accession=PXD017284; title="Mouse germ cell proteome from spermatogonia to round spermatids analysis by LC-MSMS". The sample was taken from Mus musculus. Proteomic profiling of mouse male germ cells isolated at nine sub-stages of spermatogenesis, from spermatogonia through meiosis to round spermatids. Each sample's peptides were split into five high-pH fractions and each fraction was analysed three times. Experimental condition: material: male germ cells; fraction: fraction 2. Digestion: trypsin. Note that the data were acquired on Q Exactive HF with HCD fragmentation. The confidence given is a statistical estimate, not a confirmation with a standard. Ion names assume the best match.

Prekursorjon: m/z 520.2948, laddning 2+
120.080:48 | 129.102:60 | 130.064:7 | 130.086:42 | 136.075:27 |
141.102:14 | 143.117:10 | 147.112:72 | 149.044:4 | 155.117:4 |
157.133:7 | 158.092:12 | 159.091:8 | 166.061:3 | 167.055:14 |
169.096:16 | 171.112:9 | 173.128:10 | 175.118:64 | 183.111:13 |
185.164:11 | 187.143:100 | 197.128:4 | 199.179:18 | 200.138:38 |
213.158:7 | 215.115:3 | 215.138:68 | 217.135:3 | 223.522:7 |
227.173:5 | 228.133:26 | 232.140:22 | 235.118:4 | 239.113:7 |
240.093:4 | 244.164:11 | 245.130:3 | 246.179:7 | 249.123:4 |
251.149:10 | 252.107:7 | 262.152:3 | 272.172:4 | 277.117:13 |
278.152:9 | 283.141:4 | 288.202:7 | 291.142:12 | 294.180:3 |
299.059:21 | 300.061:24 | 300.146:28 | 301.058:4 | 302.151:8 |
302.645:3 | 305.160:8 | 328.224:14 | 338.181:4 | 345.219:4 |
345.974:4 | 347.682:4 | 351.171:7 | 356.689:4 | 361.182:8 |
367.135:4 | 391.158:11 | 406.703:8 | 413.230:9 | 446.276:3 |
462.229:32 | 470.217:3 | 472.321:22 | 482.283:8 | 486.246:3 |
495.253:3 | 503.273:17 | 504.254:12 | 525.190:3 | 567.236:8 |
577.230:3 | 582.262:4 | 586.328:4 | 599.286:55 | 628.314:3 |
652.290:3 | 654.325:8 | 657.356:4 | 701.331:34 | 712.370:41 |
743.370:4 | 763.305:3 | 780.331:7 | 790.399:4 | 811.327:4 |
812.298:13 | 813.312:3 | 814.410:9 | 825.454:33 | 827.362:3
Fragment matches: 175.118 = y1; 232.140 = y2; 361.182 = y3; 462.229 = y4; 599.286 = y5; 300.146 = y5^2; 712.370 = y6; 356.689 = y6^2; 825.454 = y7; 413.230 = y7^2; 215.138 = b2; 328.224 = b3; 158.092 = y1-17; 215.115 = y2-17; 582.262 = y5-17; 291.142 = y5-18^2; 347.682 = y6-18^2; 197.128 = b2-18; 187.143 = a2
Peptide: TLLLHTEGR (firm)
Modified residues: none; Explained intensity: 37%; Bonds covered: 7 of 8; Residues the ladder does not order: T1-L2